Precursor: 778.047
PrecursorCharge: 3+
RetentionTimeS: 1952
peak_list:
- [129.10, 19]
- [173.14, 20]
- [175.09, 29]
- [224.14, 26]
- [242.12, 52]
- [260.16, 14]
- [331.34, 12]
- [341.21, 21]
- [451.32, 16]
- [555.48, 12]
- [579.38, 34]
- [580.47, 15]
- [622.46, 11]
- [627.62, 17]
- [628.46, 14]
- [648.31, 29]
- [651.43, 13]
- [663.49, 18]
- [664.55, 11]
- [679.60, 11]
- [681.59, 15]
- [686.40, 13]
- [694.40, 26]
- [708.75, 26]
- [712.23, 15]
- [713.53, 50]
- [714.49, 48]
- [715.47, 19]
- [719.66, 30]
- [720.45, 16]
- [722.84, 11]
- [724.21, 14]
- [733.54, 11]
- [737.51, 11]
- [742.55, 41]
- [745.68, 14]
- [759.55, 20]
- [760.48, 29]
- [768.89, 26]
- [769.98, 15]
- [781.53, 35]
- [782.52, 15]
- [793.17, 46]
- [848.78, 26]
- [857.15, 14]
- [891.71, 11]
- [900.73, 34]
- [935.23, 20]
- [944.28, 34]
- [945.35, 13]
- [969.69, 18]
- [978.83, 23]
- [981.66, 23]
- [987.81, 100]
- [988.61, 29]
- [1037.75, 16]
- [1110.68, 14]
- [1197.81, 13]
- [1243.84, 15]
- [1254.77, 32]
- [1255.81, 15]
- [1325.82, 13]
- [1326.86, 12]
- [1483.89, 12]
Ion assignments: y1 +R 175.09; y3 +IY 451.32; y4 +K 579.38; y5 +D 694.40; y6 +S 781.53; y8 +SI 981.66; y9 +E 1110.68; y10 +S 1197.81; y11 +G 1254.77; y12 +A 1325.82; y12++ 663.49; y13++ +T 713.53; y14 +G 1483.89; y14++ 742.55; y15++ +T 793.17; y16++ +Q 857.15; y17++ +S 900.73; y18++ +S 944.28; y19++ +S 987.81; b3 +AST 260.16; y14-H2O++ 733.54; y17-H2O++ 891.71; y18-H2O++ 935.23; b3-H2O 242.12; b4-H2O 341.21; y4 M+1 580.47; y6 M+1 782.52; y11 M+1 1255.81; y12 M+1 1326.86
Best match: ASTVSSSQTGTAGSESISDKIYR [0.99]
Modifications: none | Chemical formula: C95H158N28O40 | Calculated mass: 2331.1190 Da | Matched intensity: 54% | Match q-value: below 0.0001 | From protein: Uncharacterized protein (TGME49_264040, S8F8E7) | Position in protein: 50-72

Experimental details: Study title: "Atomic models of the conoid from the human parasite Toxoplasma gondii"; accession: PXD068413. Organism: Toxoplasma gondii. Cleaved with trypsin. The spectra were recorded on Orbitrap Eclipse. The fragment scans are low resolution (about ±0.5 m/z).